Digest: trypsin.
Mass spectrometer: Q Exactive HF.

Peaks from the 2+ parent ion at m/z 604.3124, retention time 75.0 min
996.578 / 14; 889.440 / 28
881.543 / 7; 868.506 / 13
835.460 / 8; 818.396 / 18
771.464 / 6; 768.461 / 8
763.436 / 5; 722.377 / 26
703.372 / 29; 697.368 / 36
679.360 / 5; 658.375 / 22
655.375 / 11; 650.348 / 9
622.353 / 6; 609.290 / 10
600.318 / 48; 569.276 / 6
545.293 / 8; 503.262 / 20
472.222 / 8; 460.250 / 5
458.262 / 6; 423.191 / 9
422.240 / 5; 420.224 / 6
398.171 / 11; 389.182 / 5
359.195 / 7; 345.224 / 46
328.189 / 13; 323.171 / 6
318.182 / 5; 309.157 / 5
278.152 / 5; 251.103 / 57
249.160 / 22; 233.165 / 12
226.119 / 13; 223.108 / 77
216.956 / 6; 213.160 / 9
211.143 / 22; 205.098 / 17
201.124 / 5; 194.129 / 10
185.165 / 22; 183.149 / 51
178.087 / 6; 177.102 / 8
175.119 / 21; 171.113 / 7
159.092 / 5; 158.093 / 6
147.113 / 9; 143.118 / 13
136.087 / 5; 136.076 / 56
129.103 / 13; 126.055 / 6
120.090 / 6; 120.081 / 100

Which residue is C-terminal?
K = lysine.

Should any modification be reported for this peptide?
Modifications to report: none.

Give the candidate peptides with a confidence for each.
SYFIPPPQMK
Certainty: very high, 99%

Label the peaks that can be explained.
120.081 immonium F
223.108 a2
251.103 b2
136.076 immonium Y
600.318 y5
697.368 y6
503.262 y4
129.103 y1-18
398.171 b3
147.113 y1
323.171 internal-PPQ
420.224 internal-PPPQ
389.182 y3-17
278.152 y2
Looks chimeric with: FGIADGSVDGLR, charge 2, m/z 603.81; its peaks: y1 175.119, b2 205.098, b3 318.182, y3 345.224, y4 460.250, y7 703.372, y8 818.396, y9 889.440